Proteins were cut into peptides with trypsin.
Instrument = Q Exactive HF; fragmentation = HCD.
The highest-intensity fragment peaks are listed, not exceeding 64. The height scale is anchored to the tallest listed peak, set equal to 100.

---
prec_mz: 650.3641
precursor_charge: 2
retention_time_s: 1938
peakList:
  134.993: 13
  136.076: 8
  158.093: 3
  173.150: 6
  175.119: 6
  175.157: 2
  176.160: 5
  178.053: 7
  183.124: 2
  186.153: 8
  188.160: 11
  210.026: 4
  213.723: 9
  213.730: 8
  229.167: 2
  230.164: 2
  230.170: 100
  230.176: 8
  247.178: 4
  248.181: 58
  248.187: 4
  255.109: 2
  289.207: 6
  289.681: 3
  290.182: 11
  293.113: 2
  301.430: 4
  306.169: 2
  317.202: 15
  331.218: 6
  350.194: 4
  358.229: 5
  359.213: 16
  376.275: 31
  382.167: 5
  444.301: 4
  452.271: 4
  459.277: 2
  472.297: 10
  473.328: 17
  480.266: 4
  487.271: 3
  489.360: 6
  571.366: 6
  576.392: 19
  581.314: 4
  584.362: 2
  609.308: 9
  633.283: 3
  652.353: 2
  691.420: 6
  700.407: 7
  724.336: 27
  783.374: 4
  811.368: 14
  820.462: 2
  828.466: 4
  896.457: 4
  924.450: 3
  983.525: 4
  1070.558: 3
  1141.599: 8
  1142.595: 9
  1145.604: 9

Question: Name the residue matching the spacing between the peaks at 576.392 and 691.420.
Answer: A gap of 115.028 fits aspartate (D), residue mass 115.027.

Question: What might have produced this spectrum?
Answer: (+229.16)-SYEDSIK(+229.16) - 0.99

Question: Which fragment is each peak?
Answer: y1 = 376.275; y2 = 489.360; y3 = 576.392; y4 = 691.420; y5 = 820.462; y6 = 983.525; b1 = 317.202; b2 = 480.266; b3 = 609.308; b4 = 724.336; b5 = 811.368; b6 = 924.450; a1 = 289.207; a2 = 452.271; a3 = 581.314; a5 = 783.374; a6 = 896.457; Y immonium = 136.076; whole tag = 230.170